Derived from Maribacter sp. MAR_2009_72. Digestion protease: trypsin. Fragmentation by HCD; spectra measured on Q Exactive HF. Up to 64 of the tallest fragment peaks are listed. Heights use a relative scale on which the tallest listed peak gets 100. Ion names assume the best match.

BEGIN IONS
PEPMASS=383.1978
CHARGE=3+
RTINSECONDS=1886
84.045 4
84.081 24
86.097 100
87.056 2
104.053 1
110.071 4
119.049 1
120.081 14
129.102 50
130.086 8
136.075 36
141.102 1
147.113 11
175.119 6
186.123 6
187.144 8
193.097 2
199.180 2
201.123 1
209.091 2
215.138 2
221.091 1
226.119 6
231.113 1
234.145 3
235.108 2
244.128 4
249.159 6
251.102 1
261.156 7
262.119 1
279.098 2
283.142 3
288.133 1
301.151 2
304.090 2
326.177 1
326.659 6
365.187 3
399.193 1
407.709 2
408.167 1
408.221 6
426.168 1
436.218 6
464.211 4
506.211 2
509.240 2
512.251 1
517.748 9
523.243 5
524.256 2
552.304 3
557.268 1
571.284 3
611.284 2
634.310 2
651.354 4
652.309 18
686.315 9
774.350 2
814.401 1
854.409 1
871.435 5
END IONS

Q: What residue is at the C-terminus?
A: K = lysine.

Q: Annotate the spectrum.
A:
  147.113 y(1)
  261.156 y(2)
  408.221 y(3)
  571.284 y(4)
  686.315 y(5)
  814.401 y(6)
  407.709 y(6)++
  871.435 y(7)
  436.218 y(7)++
  517.748 y(8)++
  129.102 y(1)-H2O
  130.086 y(1)-NH3
  244.128 y(2)-NH3
  399.193 y(6)-NH3++
  854.409 y(7)-NH3
  509.240 y(8)-NH3++
  249.159 a(2)
  186.123 int GK
  193.097 int YG-CO
  221.091 int YG
  251.102 int DY-CO
  262.119 int FN
  279.098 int DY
  301.151 int GKD
  426.168 int DYF
  464.211 int YGKD
  84.081 immonium K-NH3
  86.097 immonium L/I
  87.056 immonium N
  120.081 immonium F
  136.075 immonium Y

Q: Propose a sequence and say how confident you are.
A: IYGKDYFNK (0.99)

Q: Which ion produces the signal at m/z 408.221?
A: m/z 408.221: y(3), the last 3 residues (FNK), charge 1+.

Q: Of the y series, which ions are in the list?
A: y1, y2, y3, y4, y5, y6, y7 and y8.